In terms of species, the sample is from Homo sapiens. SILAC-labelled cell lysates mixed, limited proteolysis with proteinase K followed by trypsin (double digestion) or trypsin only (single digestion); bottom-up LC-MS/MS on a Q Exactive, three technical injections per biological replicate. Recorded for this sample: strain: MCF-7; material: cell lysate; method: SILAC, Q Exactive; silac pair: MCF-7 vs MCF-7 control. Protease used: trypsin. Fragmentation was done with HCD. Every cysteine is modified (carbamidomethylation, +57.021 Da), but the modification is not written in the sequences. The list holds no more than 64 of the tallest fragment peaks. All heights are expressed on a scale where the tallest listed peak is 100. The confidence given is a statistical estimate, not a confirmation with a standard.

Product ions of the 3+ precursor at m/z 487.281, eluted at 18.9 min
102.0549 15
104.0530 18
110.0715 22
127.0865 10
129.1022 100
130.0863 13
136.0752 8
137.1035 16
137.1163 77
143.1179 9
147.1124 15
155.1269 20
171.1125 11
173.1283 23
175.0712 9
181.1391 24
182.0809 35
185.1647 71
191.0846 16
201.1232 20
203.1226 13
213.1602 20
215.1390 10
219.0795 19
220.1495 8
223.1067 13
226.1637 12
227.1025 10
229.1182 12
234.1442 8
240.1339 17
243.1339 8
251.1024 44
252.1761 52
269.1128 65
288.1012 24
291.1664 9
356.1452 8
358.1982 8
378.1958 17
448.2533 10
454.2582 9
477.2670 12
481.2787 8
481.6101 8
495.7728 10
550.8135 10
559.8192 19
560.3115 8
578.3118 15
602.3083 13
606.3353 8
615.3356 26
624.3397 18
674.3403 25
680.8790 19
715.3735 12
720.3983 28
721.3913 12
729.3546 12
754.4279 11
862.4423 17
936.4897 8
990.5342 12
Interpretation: VLEKKFHTVSGSK, 0.99
Molecular formula: C66H110N18O19 | Explained intensity: 39% | Protein match: Heterogeneous nuclear ribonucleoprotein A/B (HNRNPAB, Q99729) | Protein's organism: Homo sapiens
Fragment assignments:
129.10: y1-18
185.16: a2
615.34: y11-18^2
110.07: immonium H
213.16: b2
559.82: y10^2
680.88: y12^2
624.34: y11^2
862.44: y8
378.20: y4
578.31: y6
147.11: y1
102.05: immonium E
130.09: y1-17
715.37: y7
990.53: y9
477.27: y5
550.81: y10-18^2
495.77: y9^2
291.17: y3
454.26: y12^3
234.14: y2
481.61: precursor-17^3
481.28: precursor-18^3